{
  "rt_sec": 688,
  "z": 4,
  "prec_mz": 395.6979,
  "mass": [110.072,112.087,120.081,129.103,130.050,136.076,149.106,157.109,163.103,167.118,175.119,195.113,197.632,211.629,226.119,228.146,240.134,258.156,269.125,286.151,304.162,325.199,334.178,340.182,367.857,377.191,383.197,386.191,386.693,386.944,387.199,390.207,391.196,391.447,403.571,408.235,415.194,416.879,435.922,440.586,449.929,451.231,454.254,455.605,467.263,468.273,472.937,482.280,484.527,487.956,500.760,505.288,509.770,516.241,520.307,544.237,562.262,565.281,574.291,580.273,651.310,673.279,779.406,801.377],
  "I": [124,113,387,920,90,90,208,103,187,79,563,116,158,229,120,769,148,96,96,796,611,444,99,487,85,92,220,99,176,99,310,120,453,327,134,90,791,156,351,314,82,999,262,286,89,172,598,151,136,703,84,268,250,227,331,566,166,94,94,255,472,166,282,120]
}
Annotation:
112.087: immonium R-NH3
120.081: immonium F
157.109: y1-H2O
175.119: y1
226.119: y3 2+
258.156: a2
269.125: b2-NH3
286.151: b2
304.162: y2
377.191: b9 3+
387.199: a3
390.207: y6 2+
391.196: p-H2O 4+
391.447: p-NH3 4+
415.194: b3
451.231: y3
454.254: y7 2+
500.760: b8 2+
509.770: y8-H2O 2+
516.241: a4
544.237: b4
562.262: y4-H2O
565.281: b9 2+
574.291: y9-H2O 2+
580.273: y4
651.310: y5
673.279: b5
779.406: y6
801.377: b6
Possible peptides:
  REEEEKKAEFER 99%
PTMs: none
Molecular formula: C66H106N20O25
Error: -0.8 ppm
Protein match: Arginine and glutamate-rich protein 1 (ARGLU1, Q9NWB6)
Organism: Homo sapiens
Observed mass: 1578.762 Da

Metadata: The origin of the sample is Homo sapiens. The proteins had been digested by trypsin. The experiment used HCD for fragmentation.